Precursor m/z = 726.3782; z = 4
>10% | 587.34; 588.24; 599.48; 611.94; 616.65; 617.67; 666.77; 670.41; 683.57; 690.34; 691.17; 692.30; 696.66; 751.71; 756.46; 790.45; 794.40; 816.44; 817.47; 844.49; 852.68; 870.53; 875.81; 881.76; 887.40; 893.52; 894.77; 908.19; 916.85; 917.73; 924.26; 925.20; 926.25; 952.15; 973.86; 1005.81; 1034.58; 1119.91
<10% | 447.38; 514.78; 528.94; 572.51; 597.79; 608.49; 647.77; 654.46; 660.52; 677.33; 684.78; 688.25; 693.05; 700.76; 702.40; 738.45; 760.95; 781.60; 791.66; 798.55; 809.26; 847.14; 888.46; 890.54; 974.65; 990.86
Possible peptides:
1. QTVQVSLMLNTWPVISAFANDPDVTR (strong)
Mods: none
Calculated mass: 2901.4695 Da
Precursor error: +4.9 ppm
Neutral mass: 2901.484 Da
Residues the ladder does not order: Q1-L7, M8-L9, N10-T11, P13-A17, F18-A19, P22-R26
Explained peaks:
* 587.34 = y(5)
* 702.40 = y(6)
* 738.45 = b(7)-H2O
* 751.71 = y(14)++
* 756.46 = b(7)
* 798.55 = y(7)-H2O
* 816.44 = y(7)
* 817.47 = y(7) isotope
* 844.49 = y(15)++
* 847.14 = b(15)-H2O++
* 887.40 = y(8) or b(8)
* 890.54 = b(16)-H2O++
* 952.15 = y(17)++
* 1034.58 = y(9)

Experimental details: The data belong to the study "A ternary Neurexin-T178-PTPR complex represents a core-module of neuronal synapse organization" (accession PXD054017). Species listed for the study: Mus musculus and Rattus norvegicus. Recorded for this sample: material: brain membrane fraction; treatment: affinity purification with anti-NRX1-3; method: Orbitrap Elite, CID top10. Enzymatic digestion was performed using trypsin. Fragmentation type: CID. Fragments were measured at unit resolution, so match them within 0.5 m/z.